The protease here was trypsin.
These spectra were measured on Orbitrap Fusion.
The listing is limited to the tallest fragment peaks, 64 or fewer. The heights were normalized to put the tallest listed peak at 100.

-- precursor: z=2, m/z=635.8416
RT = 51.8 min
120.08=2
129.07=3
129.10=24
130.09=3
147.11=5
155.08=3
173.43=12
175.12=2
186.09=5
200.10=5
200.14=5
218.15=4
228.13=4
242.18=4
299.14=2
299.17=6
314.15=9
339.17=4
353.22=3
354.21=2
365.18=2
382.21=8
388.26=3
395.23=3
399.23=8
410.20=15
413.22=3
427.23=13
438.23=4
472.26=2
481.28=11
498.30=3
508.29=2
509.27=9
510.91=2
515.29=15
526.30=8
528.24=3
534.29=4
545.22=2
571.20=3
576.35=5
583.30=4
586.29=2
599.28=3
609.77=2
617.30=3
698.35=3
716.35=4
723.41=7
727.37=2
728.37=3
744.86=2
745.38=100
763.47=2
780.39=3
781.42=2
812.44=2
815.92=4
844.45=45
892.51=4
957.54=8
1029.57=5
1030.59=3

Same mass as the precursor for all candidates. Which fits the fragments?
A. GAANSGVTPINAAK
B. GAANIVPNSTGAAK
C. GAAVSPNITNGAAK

B, namely GAANIVPNSTGAAK. In terms of matched b and y ions, the counts are 6 for A, 11 for B and 5 for C.

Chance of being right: 0.99
Ion assignments:
m/z 129.07: b2
m/z 129.10: y1-H2O
m/z 130.09: y1-NH3
m/z 147.11: y1
m/z 186.09: internal-AN
m/z 200.10: b3
m/z 200.14: y2-H2O
m/z 218.15: y2
m/z 228.13: internal-NI
m/z 299.14: internal-PNS
m/z 299.17: internal-ANI
m/z 314.15: b4
m/z 399.23: a5
m/z 410.20: b5-NH3
m/z 427.23: b5
m/z 498.30: a6
m/z 508.29: b6-H2O
m/z 509.27: b6-NH3
m/z 526.30: b6
m/z 528.24: internal-PNSTGA
m/z 534.29: y6
m/z 727.37: y8-H2O
m/z 745.38: y8
m/z 844.45: y9
m/z 957.54: y10